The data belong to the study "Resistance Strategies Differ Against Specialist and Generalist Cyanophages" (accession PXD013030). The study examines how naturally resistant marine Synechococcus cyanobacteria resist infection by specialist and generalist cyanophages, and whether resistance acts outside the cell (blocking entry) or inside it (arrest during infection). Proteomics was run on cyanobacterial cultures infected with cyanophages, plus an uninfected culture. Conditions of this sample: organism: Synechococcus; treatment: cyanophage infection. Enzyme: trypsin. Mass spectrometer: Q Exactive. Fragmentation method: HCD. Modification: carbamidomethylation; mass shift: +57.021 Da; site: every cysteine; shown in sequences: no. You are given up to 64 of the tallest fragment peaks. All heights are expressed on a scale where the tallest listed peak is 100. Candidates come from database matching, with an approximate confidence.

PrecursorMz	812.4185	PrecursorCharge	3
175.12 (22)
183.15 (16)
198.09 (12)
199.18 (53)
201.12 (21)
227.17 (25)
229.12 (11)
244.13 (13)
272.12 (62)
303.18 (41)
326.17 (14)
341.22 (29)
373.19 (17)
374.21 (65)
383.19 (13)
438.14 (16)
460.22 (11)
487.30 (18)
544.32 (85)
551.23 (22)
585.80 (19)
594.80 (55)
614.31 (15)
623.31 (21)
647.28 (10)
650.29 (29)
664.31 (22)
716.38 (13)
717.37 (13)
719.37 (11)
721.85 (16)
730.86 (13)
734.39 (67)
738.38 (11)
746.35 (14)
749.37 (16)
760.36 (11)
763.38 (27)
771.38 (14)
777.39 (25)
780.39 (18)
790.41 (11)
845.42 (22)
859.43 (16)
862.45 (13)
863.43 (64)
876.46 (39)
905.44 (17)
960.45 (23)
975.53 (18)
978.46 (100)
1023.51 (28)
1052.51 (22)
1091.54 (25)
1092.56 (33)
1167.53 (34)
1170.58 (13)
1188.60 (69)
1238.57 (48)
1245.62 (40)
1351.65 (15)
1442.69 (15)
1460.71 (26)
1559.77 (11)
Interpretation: LINYCLVVGGTGPLDEW[Trp->Kynurenin]GIAGAR
Reliability: 0.90
Not ruled out: none
Theoretical neutral mass: 2434.2315 Da
Error: +0.9 ppm
Matched intensity: 72%
Precursor neutral mass: 2434.234 Da
Peak identities: y1 +R (175.12); y3 +GA (303.18); y4 +A (374.21); y5 +I (487.30); y6 +G (544.32); y7 +W[Trp->Kynurenin] (734.39); y8 +E (863.43); y9 +D (978.46); y10 +L (1091.54); y11 +P (1188.60); y11++ (594.80); y12 +G (1245.62); y12++ (623.31); y15 +GGT (1460.71); y15++ (730.86); y16 +V (1559.77); y16++ (780.39); b2 +LI (227.17); b3 +N (341.22); b5 +YC (664.31); b6 +L (777.39); b7 +V (876.46); b8 +V (975.53); y8-H2O (845.42); y9-H2O (960.45); y11-H2O (1170.58); y11-H2O++ (585.80); y12-H2O++ (614.31); y15-H2O (1442.69); y15-H2O++ (721.85); y16-H2O++ (771.38); b5-NH3 (647.28); b6-NH3 (760.36); b7-NH3 (859.43); a2 (199.18); internal LD-CO (201.12); internal LD (229.12); internal PLD (326.17); internal CLV (373.19); internal GPLD (383.19); internal NYC (438.14); internal INYC (551.23)